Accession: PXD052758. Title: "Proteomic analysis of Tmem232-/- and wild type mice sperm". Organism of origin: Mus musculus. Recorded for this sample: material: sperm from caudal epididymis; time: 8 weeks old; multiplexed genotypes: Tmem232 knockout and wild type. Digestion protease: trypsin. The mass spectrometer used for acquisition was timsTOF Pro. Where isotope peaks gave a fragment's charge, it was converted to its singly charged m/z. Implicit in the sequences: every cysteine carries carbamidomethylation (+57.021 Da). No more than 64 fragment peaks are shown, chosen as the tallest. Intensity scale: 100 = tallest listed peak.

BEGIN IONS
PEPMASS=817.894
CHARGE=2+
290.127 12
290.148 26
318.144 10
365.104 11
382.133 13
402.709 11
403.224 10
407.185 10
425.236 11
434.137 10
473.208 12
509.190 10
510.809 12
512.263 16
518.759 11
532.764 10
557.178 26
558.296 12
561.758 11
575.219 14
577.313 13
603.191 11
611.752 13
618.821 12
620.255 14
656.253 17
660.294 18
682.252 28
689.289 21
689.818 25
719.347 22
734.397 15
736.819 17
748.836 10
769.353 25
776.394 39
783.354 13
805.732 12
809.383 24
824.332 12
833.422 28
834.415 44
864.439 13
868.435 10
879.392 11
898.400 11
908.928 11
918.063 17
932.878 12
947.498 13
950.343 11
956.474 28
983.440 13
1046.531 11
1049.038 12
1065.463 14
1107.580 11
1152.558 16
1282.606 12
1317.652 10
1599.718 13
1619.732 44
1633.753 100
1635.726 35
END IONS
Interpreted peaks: y3+ = 403.224, y6+ = 776.394, y7+ = 833.422, y11+ = 1317.652, b2+ = 318.144, b5+ = 689.289, a2+ = 290.148, precursor-NH3++ = 809.383
ID: W[Dioxidation]VEQNLGPEFVER (40%)